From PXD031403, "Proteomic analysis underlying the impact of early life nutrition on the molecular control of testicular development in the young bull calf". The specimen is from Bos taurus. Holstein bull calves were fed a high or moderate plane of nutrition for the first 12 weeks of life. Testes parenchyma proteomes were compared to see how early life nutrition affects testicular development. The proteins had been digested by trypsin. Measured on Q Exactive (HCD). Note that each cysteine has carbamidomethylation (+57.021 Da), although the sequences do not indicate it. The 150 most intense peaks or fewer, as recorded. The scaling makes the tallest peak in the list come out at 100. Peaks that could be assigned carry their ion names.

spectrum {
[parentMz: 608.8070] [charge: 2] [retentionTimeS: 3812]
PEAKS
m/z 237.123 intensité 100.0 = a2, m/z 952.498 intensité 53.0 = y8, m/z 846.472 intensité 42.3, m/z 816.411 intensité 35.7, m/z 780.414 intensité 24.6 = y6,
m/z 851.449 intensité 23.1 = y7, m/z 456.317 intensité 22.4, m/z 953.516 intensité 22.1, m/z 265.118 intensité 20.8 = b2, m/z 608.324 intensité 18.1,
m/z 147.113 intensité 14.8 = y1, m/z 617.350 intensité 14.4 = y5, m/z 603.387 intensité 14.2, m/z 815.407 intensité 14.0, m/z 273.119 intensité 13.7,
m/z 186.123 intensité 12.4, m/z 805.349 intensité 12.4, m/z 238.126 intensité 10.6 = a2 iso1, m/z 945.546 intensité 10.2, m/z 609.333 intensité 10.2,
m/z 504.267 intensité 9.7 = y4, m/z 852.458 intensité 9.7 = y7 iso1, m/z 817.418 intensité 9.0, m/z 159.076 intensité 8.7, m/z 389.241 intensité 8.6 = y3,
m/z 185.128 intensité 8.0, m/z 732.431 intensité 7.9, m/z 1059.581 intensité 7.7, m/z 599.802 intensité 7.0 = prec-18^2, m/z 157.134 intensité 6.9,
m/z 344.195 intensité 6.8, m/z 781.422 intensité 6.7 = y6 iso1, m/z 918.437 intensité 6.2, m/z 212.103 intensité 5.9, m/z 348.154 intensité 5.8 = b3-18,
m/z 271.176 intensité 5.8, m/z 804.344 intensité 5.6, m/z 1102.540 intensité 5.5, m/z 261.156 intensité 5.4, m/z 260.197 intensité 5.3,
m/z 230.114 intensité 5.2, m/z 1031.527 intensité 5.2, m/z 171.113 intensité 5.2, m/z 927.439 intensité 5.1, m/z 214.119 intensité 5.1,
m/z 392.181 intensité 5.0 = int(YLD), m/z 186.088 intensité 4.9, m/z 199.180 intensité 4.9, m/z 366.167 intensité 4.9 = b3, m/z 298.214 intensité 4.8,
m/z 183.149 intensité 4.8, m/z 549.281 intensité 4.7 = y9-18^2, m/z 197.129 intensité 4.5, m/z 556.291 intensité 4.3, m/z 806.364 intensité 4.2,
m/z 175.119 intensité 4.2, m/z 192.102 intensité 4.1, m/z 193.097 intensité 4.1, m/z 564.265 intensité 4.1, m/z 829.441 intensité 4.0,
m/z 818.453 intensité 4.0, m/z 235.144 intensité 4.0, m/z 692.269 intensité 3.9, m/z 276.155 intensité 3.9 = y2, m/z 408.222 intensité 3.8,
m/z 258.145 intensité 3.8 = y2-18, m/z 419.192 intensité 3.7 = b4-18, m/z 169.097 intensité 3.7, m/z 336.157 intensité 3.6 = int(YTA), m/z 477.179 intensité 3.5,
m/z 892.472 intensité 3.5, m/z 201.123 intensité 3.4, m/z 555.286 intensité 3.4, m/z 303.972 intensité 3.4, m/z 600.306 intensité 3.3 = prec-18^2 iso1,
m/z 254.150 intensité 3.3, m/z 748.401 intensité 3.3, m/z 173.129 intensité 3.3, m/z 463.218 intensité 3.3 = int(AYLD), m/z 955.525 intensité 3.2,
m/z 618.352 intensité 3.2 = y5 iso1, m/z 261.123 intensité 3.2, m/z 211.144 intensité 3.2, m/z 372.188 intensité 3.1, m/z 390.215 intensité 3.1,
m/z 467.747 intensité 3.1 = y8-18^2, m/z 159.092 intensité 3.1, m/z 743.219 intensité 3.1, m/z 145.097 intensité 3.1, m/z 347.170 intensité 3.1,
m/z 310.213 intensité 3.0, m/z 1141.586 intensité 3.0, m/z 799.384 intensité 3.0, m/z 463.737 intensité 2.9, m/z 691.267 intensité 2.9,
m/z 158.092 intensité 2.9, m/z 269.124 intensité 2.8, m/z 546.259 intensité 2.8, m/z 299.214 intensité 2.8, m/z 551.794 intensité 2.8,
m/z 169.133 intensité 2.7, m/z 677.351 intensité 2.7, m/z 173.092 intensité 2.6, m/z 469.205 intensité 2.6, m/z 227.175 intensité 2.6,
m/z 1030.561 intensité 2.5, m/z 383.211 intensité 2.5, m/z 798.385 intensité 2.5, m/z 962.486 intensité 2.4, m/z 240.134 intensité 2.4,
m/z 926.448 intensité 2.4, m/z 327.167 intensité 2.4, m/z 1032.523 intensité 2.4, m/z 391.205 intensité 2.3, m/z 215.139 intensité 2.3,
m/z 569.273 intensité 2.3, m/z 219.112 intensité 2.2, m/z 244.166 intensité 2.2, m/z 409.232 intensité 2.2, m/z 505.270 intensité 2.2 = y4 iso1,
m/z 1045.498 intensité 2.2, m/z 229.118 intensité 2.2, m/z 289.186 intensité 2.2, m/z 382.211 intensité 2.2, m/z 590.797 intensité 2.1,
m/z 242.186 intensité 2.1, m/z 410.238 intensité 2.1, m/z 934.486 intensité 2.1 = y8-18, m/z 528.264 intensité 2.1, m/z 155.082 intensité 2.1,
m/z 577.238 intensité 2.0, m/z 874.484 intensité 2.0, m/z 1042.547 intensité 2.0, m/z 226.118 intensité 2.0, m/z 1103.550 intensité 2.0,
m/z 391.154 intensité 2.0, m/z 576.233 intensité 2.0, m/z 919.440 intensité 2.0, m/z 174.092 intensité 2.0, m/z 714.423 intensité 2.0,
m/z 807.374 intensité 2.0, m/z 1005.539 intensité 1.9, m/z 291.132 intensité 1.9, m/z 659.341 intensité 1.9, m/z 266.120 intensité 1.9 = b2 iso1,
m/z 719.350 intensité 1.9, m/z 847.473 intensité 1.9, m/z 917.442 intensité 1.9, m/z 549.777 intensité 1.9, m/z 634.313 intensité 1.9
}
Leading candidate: TYTAYLDLEK, 99%
Modified residues: none | Elemental formula: C56H85N11O19 | Bond coverage: 8 of 9 | Order not fixed by the main ion series: T1-Y2
Probably mixed in: SANVNEFPVLK, 2+, precursor 609.33. Ions: b2 159.076, y2 260.197, b3 273.119, b4 372.188, y4 456.317, y5 603.387, y6 732.431, y7 846.472, y8 945.546, y9 1059.581